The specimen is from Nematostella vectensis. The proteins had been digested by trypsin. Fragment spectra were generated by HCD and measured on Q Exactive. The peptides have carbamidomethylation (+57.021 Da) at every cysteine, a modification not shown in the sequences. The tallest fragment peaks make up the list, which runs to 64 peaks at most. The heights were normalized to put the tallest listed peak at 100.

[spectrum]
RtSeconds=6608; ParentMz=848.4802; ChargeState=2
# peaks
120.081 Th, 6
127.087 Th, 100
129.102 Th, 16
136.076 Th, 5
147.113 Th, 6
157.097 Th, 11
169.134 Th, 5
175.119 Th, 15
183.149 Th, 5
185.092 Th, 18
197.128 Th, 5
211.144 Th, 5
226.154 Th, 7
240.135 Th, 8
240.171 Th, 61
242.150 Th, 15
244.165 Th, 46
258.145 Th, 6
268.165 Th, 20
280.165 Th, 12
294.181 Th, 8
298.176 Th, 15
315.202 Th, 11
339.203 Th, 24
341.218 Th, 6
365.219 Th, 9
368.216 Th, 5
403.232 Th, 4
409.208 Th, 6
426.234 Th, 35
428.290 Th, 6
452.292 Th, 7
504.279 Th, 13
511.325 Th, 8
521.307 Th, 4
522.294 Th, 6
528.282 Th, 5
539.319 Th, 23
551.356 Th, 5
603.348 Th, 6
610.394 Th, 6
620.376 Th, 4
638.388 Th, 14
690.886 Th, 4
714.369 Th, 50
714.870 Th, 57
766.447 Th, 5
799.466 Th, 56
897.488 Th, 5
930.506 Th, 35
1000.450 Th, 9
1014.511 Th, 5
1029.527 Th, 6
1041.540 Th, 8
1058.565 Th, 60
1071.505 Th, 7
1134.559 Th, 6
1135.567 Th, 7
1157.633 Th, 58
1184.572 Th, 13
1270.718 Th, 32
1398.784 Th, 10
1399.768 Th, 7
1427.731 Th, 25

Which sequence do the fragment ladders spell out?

In neutral form, the 2+ precursor at m/z 848.4802 has a mass of 1694.946 Da.

y series, C-terminal end first, starting from the mass of water plus a proton (19.018):
y1 175.119: +156.101 = R
y3 403.232: +228.113 = possibly D + L/I, or E + V, or M + P (order not shown)
y4 504.279: +101.047 = T
y5 603.348: +99.069 = V
y7 799.466: +196.118 = possibly P + V (order not shown)
y8 930.506: +131.040 = M
y9 1058.565: +128.059 = Q
y10 1157.633: +99.068 = V
y11 1270.718: +113.085 = L/I
y12 1398.784: +128.066 = Q
Remaining mass between the last y ion and MH+: 297.17 = an unassigned stretch

The b series is read from the N-terminus and starts from a proton (1.007):
b2 185.092: +184.085 = possibly P + S (order not shown)
b3 298.176: +113.084 = L/I
b4 426.234: +128.058 = Q
b5 539.319: +113.085 = L/I
b6 638.388: +99.069 = V
b7 766.447: +128.059 = Q
b8 897.488: +131.041 = M

These singly charged ions give only part of the sequence: [gap 184.085]LQLVQM[gap 196.118]VT[gap 228.113]R. Any L could be I.

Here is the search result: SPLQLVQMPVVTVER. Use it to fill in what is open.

SP accounts for the 184.085 gap (calc. 184.085).
PV accounts for the 196.118 gap (calc. 196.121).
VE accounts for the 228.113 gap (calc. 228.111).
Whole peptide: calculated 1694.939 Da, measured 1694.946.

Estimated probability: 0.99
Fragment annotation: y9 at 1058.57, y10 at 1157.63, y7 at 799.47, b4 at 426.23, y8 at 930.51, y11 at 1270.72, int(PLQ) at 339.20, b5 at 539.32, b2 at 185.09, b3 at 298.18, y1 at 175.12, int(LQ) at 242.15, b6 at 638.39, y4 at 504.28, b3-H2O at 280.17, a2 at 157.10, y12 at 1398.78, a5 at 511.33, y9-NH3 at 1041.54, b5-NH3 at 522.29, y5 at 603.35, a6 at 610.39, b4-NH3 at 409.21, int(QLV) at 341.22, int(PL) at 211.14, b7 at 766.45, int(PV-CO) at 169.13, int(PV) at 197.13, int(PL-CO) at 183.15, b8 at 897.49, int(PLQLV) at 551.36, b6-H2O at 620.38, b5-H2O at 521.31, y12-H2O++ at 690.89, y3 at 403.23